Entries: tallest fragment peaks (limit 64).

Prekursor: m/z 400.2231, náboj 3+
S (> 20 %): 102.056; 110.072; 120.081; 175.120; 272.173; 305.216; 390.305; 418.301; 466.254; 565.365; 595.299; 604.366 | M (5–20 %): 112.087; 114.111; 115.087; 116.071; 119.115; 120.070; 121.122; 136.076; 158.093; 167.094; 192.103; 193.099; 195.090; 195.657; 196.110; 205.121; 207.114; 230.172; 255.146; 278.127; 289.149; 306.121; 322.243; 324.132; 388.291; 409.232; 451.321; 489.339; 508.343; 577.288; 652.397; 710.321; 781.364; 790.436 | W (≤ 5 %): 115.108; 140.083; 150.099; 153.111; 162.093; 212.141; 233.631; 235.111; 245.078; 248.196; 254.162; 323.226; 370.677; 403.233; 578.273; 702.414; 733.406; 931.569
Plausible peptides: {"[TMTpro]-IADEGHPR": "confident, 99%"}
Mods: a TMTpro tag on the N-terminus
Molecular formula: C45[13C]7H84N14[15N]2O16
Precursor mass error: +4.0 ppm
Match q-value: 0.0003
From protein: RNA polymerase-associated protein CTR9 homolog (Ctr9, Q62018)
Residues: 1028-1035
Taxon: Mus musculus
Order taken from the database: none
Identified fragments: imm(H) (110.072) | y2 (272.173) | b1 (418.301) | y1 (175.120) | b3 (604.366) | cleaved tag (305.216) | y4 (466.254) | imm(E) (102.056) | a1 (390.305) | y5 (595.299) | y2-NH3 (255.146) | y6 (710.321) | y7 (781.364) | b2 (489.339) | int GH (195.090) | y5-H2O (577.288) | int GH-CO (167.094) | int EGH-H2O (306.121) | y3++ (205.121) | imm(R-NH3) (112.087) | y3 (409.232) | y5-H2O++ (289.149) | int EGH (324.132) | y1-NH3 (158.093) | b5 (790.436) | b4 (733.406) | y4++ (233.631) | y2-H2O (254.162) | y5-NH3 (578.273) | int DE (245.078)

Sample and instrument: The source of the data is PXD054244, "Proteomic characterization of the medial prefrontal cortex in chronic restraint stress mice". The sample was obtained from Mus musculus. Conditions of this sample: material: medial prefrontal cortex. The enzyme used for digestion was trypsin. Acquisition was done on Orbitrap Fusion Lumos.